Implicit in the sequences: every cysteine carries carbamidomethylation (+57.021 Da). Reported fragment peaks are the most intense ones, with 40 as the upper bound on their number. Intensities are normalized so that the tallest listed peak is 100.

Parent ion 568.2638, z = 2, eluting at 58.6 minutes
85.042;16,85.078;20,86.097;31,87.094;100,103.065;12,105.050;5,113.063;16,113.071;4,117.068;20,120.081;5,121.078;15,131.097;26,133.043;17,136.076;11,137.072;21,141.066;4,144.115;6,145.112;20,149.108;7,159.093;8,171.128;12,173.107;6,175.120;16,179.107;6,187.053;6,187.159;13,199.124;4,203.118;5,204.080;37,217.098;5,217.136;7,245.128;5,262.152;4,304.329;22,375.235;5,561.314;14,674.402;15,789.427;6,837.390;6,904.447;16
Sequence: CADDLWLSR
Estimated confidence: almost certain
Alternatives: none
Modified residues: only the fixed ones
Theoretical neutral mass: 1134.5128 Da
Bond coverage: 7 of 8
Order not shown by the fragments: C1-A2
Fragment matches: 86.097 is immonium L/I, 133.043 is a1, 159.093 is immonium W, 175.120 is y1, 204.080 is a2, 245.128 is y2-NH3, 262.152 is y2, 375.235 is y3, 561.314 is y4, 674.402 is y5, 789.427 is y6, 904.447 is y7

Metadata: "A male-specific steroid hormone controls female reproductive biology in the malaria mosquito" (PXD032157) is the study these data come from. In terms of species, the sample is from Anopheles gambiae str. PEST. Recorded for this sample: material: female atrium (lower reproductive tract); treatment: mated to unlabelled male; time: 24 hours post-mating; extract: pellet (insoluble fraction). Digestion enzyme: trypsin. The peptide ions were fragmented by HCD; the mass spectrometer was Q Exactive HF.